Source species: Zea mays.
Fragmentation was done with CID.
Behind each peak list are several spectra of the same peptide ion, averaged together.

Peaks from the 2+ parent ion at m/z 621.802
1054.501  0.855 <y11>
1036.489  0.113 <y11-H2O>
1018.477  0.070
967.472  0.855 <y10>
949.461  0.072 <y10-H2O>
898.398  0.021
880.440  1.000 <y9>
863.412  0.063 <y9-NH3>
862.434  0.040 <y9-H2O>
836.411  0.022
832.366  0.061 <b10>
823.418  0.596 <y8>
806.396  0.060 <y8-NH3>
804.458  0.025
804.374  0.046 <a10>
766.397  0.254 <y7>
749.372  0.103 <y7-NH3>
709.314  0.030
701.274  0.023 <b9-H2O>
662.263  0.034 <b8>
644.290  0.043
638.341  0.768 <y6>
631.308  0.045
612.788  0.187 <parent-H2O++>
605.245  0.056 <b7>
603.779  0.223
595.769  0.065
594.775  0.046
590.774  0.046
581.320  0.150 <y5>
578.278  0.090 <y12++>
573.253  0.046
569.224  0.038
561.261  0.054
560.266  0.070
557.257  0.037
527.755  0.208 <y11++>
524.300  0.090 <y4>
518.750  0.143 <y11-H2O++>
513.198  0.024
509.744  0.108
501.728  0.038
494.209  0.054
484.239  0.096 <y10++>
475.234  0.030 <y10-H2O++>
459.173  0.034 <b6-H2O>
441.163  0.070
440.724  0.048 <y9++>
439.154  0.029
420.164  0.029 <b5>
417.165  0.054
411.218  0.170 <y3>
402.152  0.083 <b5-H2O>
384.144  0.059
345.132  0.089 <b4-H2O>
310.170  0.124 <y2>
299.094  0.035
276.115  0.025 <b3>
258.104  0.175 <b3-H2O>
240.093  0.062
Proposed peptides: {"STSSGGQGGLTYK": "very strong"}
PTMs: none
Chemical formula: C51H83N15O21
Theoretical neutral mass: 1241.5888 Da
Share of listed intensity explained: 83%